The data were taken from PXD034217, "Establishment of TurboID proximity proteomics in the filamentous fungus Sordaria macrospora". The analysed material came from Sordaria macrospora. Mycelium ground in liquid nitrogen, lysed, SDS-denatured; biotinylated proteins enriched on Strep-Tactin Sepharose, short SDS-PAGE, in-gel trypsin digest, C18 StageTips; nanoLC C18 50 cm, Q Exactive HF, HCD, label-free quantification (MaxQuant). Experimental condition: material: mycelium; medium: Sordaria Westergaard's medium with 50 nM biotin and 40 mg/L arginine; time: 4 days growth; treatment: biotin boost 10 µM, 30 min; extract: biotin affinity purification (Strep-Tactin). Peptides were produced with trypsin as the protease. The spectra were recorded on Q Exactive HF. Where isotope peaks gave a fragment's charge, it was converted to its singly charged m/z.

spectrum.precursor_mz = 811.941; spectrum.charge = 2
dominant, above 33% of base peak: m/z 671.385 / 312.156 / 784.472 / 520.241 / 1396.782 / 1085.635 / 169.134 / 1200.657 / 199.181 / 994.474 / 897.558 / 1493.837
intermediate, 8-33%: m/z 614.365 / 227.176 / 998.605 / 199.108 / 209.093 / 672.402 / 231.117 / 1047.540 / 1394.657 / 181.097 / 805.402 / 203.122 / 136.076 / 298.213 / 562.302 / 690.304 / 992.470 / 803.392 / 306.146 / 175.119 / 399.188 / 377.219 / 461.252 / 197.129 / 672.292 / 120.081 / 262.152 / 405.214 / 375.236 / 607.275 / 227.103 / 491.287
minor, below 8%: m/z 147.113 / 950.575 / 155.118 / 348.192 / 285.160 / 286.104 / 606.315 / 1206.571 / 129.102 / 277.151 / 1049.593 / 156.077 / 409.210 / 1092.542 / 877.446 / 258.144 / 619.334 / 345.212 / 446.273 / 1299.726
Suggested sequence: EPPVDSTLLGPAALSR
Probability correct: 99%
Next best: none found
Mods: none
Bonds covered: 14 of 15
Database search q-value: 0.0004
Source protein: Glutamate synthase [NADH] (SMACR_02431, A0A8S8ZNE8)
Position in protein: 163-178
Protein's organism: Sordaria macrospora
Precursor neutral mass: 1621.867 Da
Stretches of unproven order: P11-A12
Assignments: 671.385 [y7], 312.156 [int PVD], 784.472 [y8], 520.241 [b5-H2O], 1396.782 [y14], 1085.635 [y11], 169.134 [int PV-CO], 1200.657 [y12], 199.181 [int LL-CO], 897.558 [y9], 1493.837 [y15], 614.365 [y6], 227.176 [int LL], 998.605 [y10], 199.108 [a2], 209.093 [b2-H2O], 306.146 [b3-H2O], 175.119 [y1], 399.188 [int PVDS], 197.129 [int PV], 262.152 [y2], 405.214 [b4-H2O], 375.236 [y3], 607.275 [b6-H2O], 227.103 [b2], 491.287 [y10-NH3++], 409.210 [int PPVD], 446.273 [y4], 1299.726 [y13]